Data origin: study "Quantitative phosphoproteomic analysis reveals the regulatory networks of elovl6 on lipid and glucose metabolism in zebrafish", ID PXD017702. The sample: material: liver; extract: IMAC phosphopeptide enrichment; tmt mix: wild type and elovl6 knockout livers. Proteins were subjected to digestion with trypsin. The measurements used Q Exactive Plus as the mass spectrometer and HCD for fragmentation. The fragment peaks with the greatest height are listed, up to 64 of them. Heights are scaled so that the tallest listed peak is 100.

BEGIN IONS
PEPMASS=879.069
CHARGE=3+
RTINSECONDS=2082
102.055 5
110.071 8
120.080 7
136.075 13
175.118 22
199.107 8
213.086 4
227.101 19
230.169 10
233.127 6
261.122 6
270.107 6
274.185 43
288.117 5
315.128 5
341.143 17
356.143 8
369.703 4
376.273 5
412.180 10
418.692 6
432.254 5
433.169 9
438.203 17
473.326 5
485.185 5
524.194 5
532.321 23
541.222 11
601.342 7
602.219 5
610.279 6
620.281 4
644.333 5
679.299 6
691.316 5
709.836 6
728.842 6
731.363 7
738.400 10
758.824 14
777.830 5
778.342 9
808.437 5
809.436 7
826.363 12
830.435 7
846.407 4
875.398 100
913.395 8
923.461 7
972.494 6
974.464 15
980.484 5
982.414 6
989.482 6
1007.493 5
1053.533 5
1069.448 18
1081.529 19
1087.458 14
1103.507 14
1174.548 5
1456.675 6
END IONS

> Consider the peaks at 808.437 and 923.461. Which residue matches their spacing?
That is a gap of 115.024, so it matches aspartate (D) (residue mass 115.027).

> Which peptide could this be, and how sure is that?
[+42.0106]-TSGYK[+229.1629]DGTPEEEYAHS[+79.9663]PFIR
Probability correct: 99%
Close rivals: none

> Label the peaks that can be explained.
y1 = 175.118 | y4 = 532.321 | y6++ = 418.692 | y12++ = 777.830 | b3 = 288.117 | b5 = 808.437 | b6 = 923.461 | b7 = 980.484 | b8 = 1081.529 | y5-H3PO4 = 601.342 | y6-H3PO4 = 738.400 | y6-H3PO4++ = 369.703 | y7-H3PO4 = 809.436 | y8-H3PO4 = 972.494 | y12-H3PO4 = 1456.675 | y12-H3PO4++ = 728.842 | b2-H2O = 213.086 | b3-H2O = 270.107 | b4-H2O = 433.169 | b11-H2O++ = 709.836 | a8 = 1053.533 | precursor-H3PO4+++ = 846.407 | int. PEE = 356.143 | int. PEEE = 485.185 | imm(E) = 102.055 | imm(H) = 110.071 | imm(F) = 120.080 | imm(Y) = 136.075 | tag ion = 230.169